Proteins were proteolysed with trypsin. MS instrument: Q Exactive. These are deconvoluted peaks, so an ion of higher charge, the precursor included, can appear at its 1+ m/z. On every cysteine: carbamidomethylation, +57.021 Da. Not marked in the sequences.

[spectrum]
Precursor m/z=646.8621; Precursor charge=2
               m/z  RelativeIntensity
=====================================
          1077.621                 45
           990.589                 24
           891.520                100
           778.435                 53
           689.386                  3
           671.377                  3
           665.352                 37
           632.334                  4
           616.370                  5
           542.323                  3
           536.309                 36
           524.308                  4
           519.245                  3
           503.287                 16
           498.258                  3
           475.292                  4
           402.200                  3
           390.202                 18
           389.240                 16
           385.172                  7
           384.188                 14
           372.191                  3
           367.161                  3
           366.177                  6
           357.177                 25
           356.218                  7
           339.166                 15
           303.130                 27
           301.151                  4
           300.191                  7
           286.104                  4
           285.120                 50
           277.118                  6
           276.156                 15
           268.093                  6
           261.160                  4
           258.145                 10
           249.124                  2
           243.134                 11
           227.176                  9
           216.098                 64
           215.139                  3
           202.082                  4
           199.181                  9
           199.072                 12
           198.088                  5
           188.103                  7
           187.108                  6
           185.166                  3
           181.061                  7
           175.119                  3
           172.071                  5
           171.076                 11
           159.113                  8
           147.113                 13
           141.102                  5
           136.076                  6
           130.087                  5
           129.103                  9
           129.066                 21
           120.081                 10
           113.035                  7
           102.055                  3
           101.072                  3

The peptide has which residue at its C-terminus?
Lysine, written K.

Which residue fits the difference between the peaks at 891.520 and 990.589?
A difference of 99.069 is observed; it matches valine (V), residue mass 99.068.

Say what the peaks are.
  147.113 y1
  276.156 y2
  389.240 y3
  536.309 y4
  665.352 y5
  778.435 y6
  891.520 y7
  990.589 y8
  1077.621 y9
  216.098 b2
  303.130 b3
  402.200 b4
  129.103 y1-H2O
  130.087 y1-NH3
  258.145 y2-H2O
  198.088 b2-H2O
  199.072 b2-NH3
  285.120 b3-H2O
  286.104 b3-NH3
  384.188 b4-H2O
  385.172 b4-NH3
  498.258 b5-NH3
  188.103 a2
  159.113 int(SV-CO)
  187.108 int(SV)
  199.181 int(LI-CO)
  202.082 int(NS)
  215.139 int(IE-CO)
  227.176 int(LI)
  243.134 int(IE)
  249.124 int(EF-CO)
  261.160 int(FL)
  277.118 int(EF)
  300.191 int(SVL)
  301.151 int(NSV)
  356.218 int(LIE)
  372.191 int(IEF-H2O)
  390.202 int(IEF)
  503.287 int(LIEF)
  519.245 int(EFLE)
  102.055 immonium E
  120.081 immonium F

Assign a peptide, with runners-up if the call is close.
TNSVLIEFLEK
Confidence: 0.90
Lower-ranked matches: nothing close

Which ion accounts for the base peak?
The peak at m/z 891.520 belongs to y7, i.e. the last 7 residues (LIEFLEK), charge 1+.

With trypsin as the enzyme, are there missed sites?
None were missed.